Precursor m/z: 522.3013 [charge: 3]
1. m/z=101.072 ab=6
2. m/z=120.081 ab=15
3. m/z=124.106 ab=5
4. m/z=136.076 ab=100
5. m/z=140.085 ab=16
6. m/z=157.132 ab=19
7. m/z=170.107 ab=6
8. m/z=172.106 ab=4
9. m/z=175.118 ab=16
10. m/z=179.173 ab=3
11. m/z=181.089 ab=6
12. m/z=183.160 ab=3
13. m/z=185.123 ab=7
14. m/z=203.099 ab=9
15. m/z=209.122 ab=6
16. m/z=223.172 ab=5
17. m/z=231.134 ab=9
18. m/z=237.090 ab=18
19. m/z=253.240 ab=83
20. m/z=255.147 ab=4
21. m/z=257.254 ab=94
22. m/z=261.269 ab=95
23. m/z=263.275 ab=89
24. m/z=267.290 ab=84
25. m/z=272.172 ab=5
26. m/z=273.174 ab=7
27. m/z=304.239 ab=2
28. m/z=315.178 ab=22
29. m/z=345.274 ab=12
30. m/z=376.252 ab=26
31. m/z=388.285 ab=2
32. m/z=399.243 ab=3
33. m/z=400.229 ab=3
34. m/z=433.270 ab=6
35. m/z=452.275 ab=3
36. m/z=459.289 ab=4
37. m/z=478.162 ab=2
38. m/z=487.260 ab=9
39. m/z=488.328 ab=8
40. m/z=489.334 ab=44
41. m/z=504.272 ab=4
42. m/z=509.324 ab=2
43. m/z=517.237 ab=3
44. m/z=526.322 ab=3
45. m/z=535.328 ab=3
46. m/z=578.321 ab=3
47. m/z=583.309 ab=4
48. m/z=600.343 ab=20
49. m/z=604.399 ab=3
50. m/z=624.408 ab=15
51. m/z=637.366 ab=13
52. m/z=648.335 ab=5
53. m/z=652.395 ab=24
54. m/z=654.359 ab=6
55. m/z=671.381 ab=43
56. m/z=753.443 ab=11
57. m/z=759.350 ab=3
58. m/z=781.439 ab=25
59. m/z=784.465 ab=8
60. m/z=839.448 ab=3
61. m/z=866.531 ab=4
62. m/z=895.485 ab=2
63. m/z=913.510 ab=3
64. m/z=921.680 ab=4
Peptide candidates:
#1 [TMTpro]-AIYELAISQPR - highly likely, 90%
Mods: a TMTpro tag on the N-terminus; Theoretical neutral mass: 1563.8945 Da; Intensity explained: 34%; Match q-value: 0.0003; From protein: Crooked neck-like protein 1 (Crnkl1, G3GVV2); Position in protein: 500-510; Observed mass: 1563.882 Da; Residues the ladder does not order: none
Interpreted peaks:
1. m/z=101.072 ab=6 ion=immonium Q
2. m/z=120.081 ab=15 ion=unknown
3. m/z=124.106 ab=5 ion=unknown
4. m/z=136.076 ab=100 ion=immonium Y
5. m/z=140.085 ab=16 ion=unknown
6. m/z=157.132 ab=19 ion=unknown
7. m/z=170.107 ab=6 ion=unknown
8. m/z=172.106 ab=4 ion=unknown
9. m/z=175.118 ab=16 ion=y1
10. m/z=179.173 ab=3 ion=unknown
11. m/z=181.089 ab=6 ion=unknown
12. m/z=183.160 ab=3 ion=unknown
13. m/z=185.123 ab=7 ion=unknown
14. m/z=203.099 ab=9 ion=unknown
15. m/z=209.122 ab=6 ion=unknown
16. m/z=223.172 ab=5 ion=unknown
17. m/z=231.134 ab=9 ion=unknown
18. m/z=237.090 ab=18 ion=unknown
19. m/z=253.240 ab=83 ion=unknown
20. m/z=255.147 ab=4 ion=y2-NH3
21. m/z=257.254 ab=94 ion=unknown
22. m/z=261.269 ab=95 ion=unknown
23. m/z=263.275 ab=89 ion=unknown
24. m/z=267.290 ab=84 ion=unknown
25. m/z=272.172 ab=5 ion=y2
26. m/z=273.174 ab=7 ion=unknown
27. m/z=304.239 ab=2 ion=unknown
28. m/z=315.178 ab=22 ion=unknown
29. m/z=345.274 ab=12 ion=unknown
30. m/z=376.252 ab=26 ion=b1
31. m/z=388.285 ab=2 ion=unknown
32. m/z=399.243 ab=3 ion=unknown
33. m/z=400.229 ab=3 ion=y3
34. m/z=433.270 ab=6 ion=unknown
35. m/z=452.275 ab=3 ion=unknown
36. m/z=459.289 ab=4 ion=unknown
37. m/z=478.162 ab=2 ion=unknown
38. m/z=487.260 ab=9 ion=y4
39. m/z=488.328 ab=8 ion=unknown
40. m/z=489.334 ab=44 ion=b2
41. m/z=504.272 ab=4 ion=unknown
42. m/z=509.324 ab=2 ion=unknown
43. m/z=517.237 ab=3 ion=unknown
44. m/z=526.322 ab=3 ion=unknown
45. m/z=535.328 ab=3 ion=unknown
46. m/z=578.321 ab=3 ion=unknown
47. m/z=583.309 ab=4 ion=unknown
48. m/z=600.343 ab=20 ion=y5
49. m/z=604.399 ab=3 ion=unknown
50. m/z=624.408 ab=15 ion=a3
51. m/z=637.366 ab=13 ion=unknown
52. m/z=648.335 ab=5 ion=unknown
53. m/z=652.395 ab=24 ion=b3
54. m/z=654.359 ab=6 ion=y6-NH3
55. m/z=671.381 ab=43 ion=y6
56. m/z=753.443 ab=11 ion=a4
57. m/z=759.350 ab=3 ion=unknown
58. m/z=781.439 ab=25 ion=b4
59. m/z=784.465 ab=8 ion=y7
60. m/z=839.448 ab=3 ion=unknown
61. m/z=866.531 ab=4 ion=unknown
62. m/z=895.485 ab=2 ion=unknown
63. m/z=913.510 ab=3 ion=y8
64. m/z=921.680 ab=4 ion=unknown

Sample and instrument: The sample was taken from Cricetulus griseus. Sample details: run type: fraction series; strain: CHO-K1 GS; material: cells; extract: tryptic peptides, high pH reversed-phase fraction; fraction: fraction 3. The proteins had been digested by trypsin. Analysis was carried out on timsTOF Pro.